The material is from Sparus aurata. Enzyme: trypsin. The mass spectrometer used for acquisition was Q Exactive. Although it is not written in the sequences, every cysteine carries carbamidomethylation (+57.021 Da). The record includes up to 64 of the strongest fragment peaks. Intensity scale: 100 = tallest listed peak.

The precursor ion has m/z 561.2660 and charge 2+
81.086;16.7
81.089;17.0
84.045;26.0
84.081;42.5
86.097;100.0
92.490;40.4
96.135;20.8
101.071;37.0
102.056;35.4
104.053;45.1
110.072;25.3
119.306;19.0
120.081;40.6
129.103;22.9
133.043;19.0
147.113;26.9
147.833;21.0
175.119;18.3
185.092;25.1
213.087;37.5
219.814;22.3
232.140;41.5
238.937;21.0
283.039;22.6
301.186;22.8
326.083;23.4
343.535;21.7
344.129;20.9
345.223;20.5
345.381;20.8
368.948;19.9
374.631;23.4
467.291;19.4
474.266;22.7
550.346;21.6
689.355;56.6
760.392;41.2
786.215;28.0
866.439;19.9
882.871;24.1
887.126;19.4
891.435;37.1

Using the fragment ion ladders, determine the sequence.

Precursor m/z 561.2660, charge 2+, neutral mass 1120.517 Da.

y-ion ladder, read starting at the C-terminus, from H2O plus a proton (19.018):
y1 175.119: +156.101 = R
y2 232.140: +57.021 = G
y3 345.223: +113.083 = L/I
y4 474.266: +129.043 = E
y6 689.355: +215.089 = possibly N + T, or Q + S
y7 760.392: +71.037 = A
y8 891.435: +131.043 = M
Step from the final y ion to the whole peptide (MH+): 230.09 = possibly E + T, or M + V

Reading, N- to C-terminus: [230.09 Da]MA[215.089 Da]ELGR (unresolved stretches are given as masses). L is written for L/I.

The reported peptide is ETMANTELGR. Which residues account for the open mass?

230.09 = ET (calculated 230.090)
215.089 = NT (calculated 215.091)
Its calculated mass is 1120.518 Da, and the precursor gives 1120.517.

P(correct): 99%
Assigned peaks: 175.12 (y1) | 232.14 (y2) | 345.22 (y3) | 474.27 (y4) | 689.36 (y6) | 760.39 (y7) | 891.44 (y8) | 213.09 (b2-H2O) | 344.13 (b3-H2O) | 102.06 (a1) | 84.05 (Imm-E-H2O) | 86.10 (Imm-L/I) | 104.05 (Imm-M)